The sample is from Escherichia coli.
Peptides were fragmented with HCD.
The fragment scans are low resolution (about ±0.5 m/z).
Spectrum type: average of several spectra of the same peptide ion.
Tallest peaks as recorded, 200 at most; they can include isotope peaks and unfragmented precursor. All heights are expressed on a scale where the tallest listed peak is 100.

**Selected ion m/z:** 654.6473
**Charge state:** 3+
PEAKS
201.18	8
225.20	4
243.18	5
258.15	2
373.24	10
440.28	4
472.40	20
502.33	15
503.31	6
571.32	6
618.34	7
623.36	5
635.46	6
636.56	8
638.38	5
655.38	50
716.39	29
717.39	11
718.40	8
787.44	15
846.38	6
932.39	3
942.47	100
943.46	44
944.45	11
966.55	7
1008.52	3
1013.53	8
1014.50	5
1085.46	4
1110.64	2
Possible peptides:
1. LQISFEC[+57.0215]AAPEVDETPR | 0.90
Mods: carbamidomethylation on C7 | Chemical formula: C84H132N22O30S | Share of listed intensity explained: 59% | Bond coverage: 6 of 16 | Organism: Escherichia coli | Order not fixed by the main ion series: L1-A8, P10-E11, V12-D13, P16-R17
Peak assignments: 373.24 -> y3, 502.33 -> y4, 716.39 -> y6, 942.47 -> y8, 1013.53 -> y9, 846.38 -> b15++, 225.20 -> b2-NH3, 571.32 -> b5-H2O, 932.39 -> b8-NH3, 503.31 -> y4 13C, 717.39 -> y6 13C, 943.46 -> y8 13C, 1014.50 -> y9 13C